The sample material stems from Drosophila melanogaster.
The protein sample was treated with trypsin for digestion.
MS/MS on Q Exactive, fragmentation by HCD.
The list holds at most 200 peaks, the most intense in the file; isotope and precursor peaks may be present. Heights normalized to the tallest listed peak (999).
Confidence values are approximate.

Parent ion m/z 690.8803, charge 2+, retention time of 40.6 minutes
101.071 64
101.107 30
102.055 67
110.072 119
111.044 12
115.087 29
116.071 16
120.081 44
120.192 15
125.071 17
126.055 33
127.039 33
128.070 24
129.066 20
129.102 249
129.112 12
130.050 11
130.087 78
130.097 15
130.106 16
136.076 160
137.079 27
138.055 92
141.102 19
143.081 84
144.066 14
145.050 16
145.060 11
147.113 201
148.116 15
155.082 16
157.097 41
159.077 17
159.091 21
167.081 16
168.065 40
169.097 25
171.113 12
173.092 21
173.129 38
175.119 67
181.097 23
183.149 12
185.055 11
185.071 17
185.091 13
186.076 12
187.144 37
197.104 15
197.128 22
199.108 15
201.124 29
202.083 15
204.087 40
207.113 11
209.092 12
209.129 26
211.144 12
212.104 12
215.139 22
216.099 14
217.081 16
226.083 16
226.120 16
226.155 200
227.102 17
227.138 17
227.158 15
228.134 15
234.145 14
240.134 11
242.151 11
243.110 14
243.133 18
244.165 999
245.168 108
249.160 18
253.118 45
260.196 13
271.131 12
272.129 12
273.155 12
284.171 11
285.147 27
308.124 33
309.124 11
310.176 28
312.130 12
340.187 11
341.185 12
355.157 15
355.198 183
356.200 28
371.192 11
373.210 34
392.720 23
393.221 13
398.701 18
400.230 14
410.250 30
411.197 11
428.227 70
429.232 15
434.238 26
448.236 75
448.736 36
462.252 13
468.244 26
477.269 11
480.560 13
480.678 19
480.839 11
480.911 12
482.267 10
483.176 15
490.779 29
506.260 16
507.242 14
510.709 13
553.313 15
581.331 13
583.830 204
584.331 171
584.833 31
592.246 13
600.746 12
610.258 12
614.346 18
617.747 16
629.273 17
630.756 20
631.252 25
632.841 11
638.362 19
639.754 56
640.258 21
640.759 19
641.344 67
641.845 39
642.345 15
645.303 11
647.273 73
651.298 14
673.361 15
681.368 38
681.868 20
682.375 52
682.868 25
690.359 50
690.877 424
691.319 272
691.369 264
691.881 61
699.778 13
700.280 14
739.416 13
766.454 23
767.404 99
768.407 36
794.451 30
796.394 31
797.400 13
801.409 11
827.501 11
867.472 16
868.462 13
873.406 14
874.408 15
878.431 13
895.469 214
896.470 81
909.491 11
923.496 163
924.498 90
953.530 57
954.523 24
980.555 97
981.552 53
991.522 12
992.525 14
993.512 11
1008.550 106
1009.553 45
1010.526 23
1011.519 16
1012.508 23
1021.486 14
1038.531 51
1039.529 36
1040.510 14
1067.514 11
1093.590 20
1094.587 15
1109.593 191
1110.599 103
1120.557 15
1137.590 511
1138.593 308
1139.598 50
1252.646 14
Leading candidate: VN[Deamidated]GRPLEQIEPK
Conf.: 0.99
Next best: none
Modifications: deamidation on N2
Molecular formula: C60H101N17O20
Theoretical neutral mass: 1379.7409 Da
Matched intensity: 59%
Organism: Drosophila melanogaster
Peaks accounted for: 101.071 [imm(Q)] | 101.107 [imm(K)] | 102.055 [imm(E)] | 129.102 [y1-H2O+] | 129.112 [imm(R)] | 130.087 [y1-NH3+] | 147.113 [y1+] | 148.116 [y1+ M+1] | 183.149 [int(PL-CO)] | 199.108 [int(EP-CO)] | 209.092 [int(EP-H2O)] | 211.144 [int(PL)] | 215.139 [int(LE-CO)] | 226.155 [y2-H2O+] | 227.102 [int(EP)] | 227.138 [y2-NH3+] | 227.158 [y2-H2O+ M+1] | 242.151 [int(QI)] | 243.133 [int(LE)] | 244.165 [y2+] | 245.168 [y2+ M+1] | 340.187 [int(PLE)] | 355.198 [y3-H2O+] | 356.200 [y3-H2O+ M+1] | 371.192 [int(LEQ)] | 373.210 [y3+] | 400.230 [a4+] | 411.197 [b4-NH3+] | 428.227 [b4+] | 429.232 [b4+ M+1] | 448.236 [b8++] | 448.736 [b8++ M+1] | 468.244 [int(PLEQ)] | 477.269 [y8++] | 581.331 [int(PLEQI)] | 583.830 [y10++] | 584.331 [y10++ M+1] | 584.833 [y10++ M+2] | 614.346 [y5+] | 638.362 [b6+] | 641.344 [y11++] | 641.845 [y11++ M+1] | 642.345 [y11++ M+2] | 690.877 [precursor++] | 767.404 [b7+] | 768.407 [b7+ M+1] | 867.472 [a8+] | 878.431 [b8-NH3+] | 895.469 [b8+] | 896.470 [b8+ M+1] | 953.530 [y8+] | 980.555 [a9+] | 981.552 [a9+ M+1] | 991.522 [b9-NH3+] | 992.525 [b9-NH3+ M+1] | 1008.550 [b9+] | 1009.553 [b9+ M+1] | 1109.593 [a10+] | 1110.599 [a10+ M+1] | 1120.557 [b10-NH3+] | 1137.590 [b10+] | 1138.593 [b10+ M+1] | 1139.598 [b10+ M+2]